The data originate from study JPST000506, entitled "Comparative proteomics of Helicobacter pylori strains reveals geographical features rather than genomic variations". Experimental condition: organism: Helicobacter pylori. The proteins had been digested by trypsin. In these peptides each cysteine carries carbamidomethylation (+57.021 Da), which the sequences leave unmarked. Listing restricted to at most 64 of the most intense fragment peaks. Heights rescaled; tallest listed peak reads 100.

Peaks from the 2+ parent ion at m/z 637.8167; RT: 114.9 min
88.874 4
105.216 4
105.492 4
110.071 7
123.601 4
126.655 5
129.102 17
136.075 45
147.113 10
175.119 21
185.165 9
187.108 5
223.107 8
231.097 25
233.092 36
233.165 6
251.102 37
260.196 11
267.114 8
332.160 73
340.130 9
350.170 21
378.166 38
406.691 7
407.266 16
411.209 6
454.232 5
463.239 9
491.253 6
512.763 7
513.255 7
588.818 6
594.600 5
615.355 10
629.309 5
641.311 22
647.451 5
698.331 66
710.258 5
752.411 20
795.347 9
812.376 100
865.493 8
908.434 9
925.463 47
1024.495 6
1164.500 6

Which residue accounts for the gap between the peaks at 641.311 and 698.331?
The distance between the peaks is 57.020, which fits the residue mass of glycine (G), 57.021.

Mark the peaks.
immonium H 110.071; immonium Y 136.075; y1 175.119; internal SV 187.108; a2 223.107; b2-H2O 233.092; b2 251.102; b3-H2O 332.160; b3 350.170; y8 2+ 406.691; y9-H2O 2+ 454.232; y9 2+ 463.239; y10 2+ 512.763; y4 513.255; prec-NH3 2+ 629.309; y6 641.311; y7 698.331; y8-NH3 795.347; y8 812.376; y9-NH3 908.434; y9 925.463

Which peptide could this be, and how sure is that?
{"YSVLNGGASNHR": 0.99}

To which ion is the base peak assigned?
The signal at m/z 812.376 is annotated y8: the last 8 residues (NGGASNHR), charge 1+.

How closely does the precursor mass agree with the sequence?
Error in ppm: +2.0 (calculated m/z 637.8154).